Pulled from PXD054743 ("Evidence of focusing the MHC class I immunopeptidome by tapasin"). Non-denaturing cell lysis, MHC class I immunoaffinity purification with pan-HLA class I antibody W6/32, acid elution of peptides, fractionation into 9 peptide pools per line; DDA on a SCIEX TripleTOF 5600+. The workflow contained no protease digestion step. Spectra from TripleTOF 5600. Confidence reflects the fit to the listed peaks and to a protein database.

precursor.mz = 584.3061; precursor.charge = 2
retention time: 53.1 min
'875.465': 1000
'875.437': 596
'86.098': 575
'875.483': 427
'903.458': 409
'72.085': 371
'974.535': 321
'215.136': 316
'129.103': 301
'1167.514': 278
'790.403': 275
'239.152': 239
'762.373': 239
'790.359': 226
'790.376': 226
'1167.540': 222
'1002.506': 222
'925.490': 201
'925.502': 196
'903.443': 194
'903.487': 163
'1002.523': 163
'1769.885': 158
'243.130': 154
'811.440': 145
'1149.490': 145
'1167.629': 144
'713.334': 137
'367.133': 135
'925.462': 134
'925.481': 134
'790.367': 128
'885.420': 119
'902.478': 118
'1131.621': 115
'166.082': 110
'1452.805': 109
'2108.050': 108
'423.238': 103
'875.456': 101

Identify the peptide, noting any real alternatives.
- LENYRNLVF, 99%

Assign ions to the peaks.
{"Imm-L/I": 86.10, "y1+": 166.08, "a2+": 215.14, "b2+": 243.13, "a6+": 762.37, "b6+": 790.38, "y6+": 811.44, "a7+": 875.47, "b7+": 903.46, "y7+": 925.49, "a8+": 974.54, "b8+": 1002.52}

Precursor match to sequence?
Taking 584.3115 as the calculated m/z, the error equals -9.2 ppm.

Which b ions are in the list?
b2, b6, b7 and b8.